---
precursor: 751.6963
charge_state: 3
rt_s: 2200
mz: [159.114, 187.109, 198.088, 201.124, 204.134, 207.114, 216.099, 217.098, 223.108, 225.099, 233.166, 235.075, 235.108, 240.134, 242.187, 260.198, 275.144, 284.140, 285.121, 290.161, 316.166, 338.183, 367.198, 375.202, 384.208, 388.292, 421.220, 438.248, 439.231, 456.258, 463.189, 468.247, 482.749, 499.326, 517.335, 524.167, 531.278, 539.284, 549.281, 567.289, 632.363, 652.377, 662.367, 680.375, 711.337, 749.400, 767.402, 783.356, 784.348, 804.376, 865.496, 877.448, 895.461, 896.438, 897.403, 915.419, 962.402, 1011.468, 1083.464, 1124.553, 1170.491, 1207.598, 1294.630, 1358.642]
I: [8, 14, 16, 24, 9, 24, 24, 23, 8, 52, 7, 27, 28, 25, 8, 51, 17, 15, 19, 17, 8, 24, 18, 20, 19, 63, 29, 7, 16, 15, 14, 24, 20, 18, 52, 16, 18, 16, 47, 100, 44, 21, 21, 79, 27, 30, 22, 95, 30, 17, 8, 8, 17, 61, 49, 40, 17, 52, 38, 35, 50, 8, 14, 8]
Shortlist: {"HSLTQISQSM[Oxidation]LDLC[Trioxidation]DEKLK": 0.90}
Formula: C92H157N25O36S2; Monoisotopic mass: 2252.0664 Da; Intensity explained: 67%; Bond coverage: 15 of 18; Neutral mass: 2252.067 Da
Peak labels: 260.20 -> y2 | 388.29 -> y3 | 517.34 -> y4 | 632.36 -> y5 | 783.36 -> y6 | 896.44 -> y7 | 1011.47 -> y8 | 1124.55 -> y9 | 225.10 -> b2 | 338.18 -> b3 | 439.23 -> b4 | 567.29 -> b5 | 680.38 -> b6 | 767.40 -> b7 | 384.21 -> b7(2+) | 895.46 -> b8 | 242.19 -> y2-H2O | 499.33 -> y4-H2O | 1207.60 -> y10-CH4SO | 1294.63 -> y11-CH4SO | 421.22 -> b4-H2O | 549.28 -> b5-H2O | 275.14 -> b5-H2O(2+) | 662.37 -> b6-H2O | 749.40 -> b7-H2O | 375.20 -> b7-H2O(2+) | 877.45 -> b8-H2O | 482.75 -> b9-H2O(2+) | 652.38 -> a6 | 198.09 -> internal SQ-H2O | 201.12 -> internal SL | 216.10 -> internal SQ | 235.08 -> internal SM[Oxidation] | 463.19 -> internal SM[Oxidation]LD | 524.17 -> internal C[Trioxidation]DEK

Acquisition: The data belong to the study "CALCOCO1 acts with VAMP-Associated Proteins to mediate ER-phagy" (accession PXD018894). Sample organism: Homo sapiens. Protein cleavage by trypsin. Spectra from Q Exactive, fragmentation method HCD.